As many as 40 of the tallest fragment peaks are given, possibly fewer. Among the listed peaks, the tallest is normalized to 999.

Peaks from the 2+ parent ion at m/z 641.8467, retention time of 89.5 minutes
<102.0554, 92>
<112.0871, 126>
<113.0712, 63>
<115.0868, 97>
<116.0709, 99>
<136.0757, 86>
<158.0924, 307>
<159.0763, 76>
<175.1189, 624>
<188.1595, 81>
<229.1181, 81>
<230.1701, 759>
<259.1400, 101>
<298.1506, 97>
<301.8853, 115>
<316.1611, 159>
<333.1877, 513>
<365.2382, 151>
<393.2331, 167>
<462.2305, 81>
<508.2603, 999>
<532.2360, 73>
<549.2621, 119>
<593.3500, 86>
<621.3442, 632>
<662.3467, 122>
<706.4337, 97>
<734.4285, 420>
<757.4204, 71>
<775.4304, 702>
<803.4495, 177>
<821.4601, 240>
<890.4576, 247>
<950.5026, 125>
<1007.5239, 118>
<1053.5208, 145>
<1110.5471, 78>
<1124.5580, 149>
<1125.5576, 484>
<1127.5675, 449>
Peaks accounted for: {"175.1189": "y1", "333.1877": "y3", "462.2305": "y4", "549.2621": "y5", "662.3467": "y6", "775.4304": "y7", "890.4576": "y8", "393.2331": "b1", "508.2603": "b2", "621.3442": "b3", "734.4285": "b4", "821.4601": "b5", "950.5026": "b6", "1007.5239": "b7", "158.0924": "y1-17", "259.1400": "y2-17", "316.1611": "y3-17", "532.2360": "y5-17", "757.4204": "y7-18", "803.4495": "b5-18", "365.2382": "a1", "593.3500": "a3", "706.4337": "a4", "159.0763": "internal-GT", "229.1181": "internal-DL", "102.0554": "immonium E", "112.0871": "immonium R-17", "136.0757": "immonium Y", "230.1701": "cleaved tag"}
First choice: (+229.16)-YDLLSEGTR
ID confidence: 99%
Mods: a TMT 6/10/11-plex tag on the N-terminus
Molecular formula: C53[13C]4H92N13[15N]O19
Calculated monoisotopic mass: 1281.6768 Da
Precursor error: +1.6 ppm
Intensity explained: 80%
Bond coverage: 8 of 8
Protein's organism: Mus musculus
Residues the ladder does not order: none

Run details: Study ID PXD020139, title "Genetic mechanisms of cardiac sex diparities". Taxon: Mus musculus. The proteins were cleaved with trypsin. MS2 spectra: HCD, acquired on Q Exactive HF.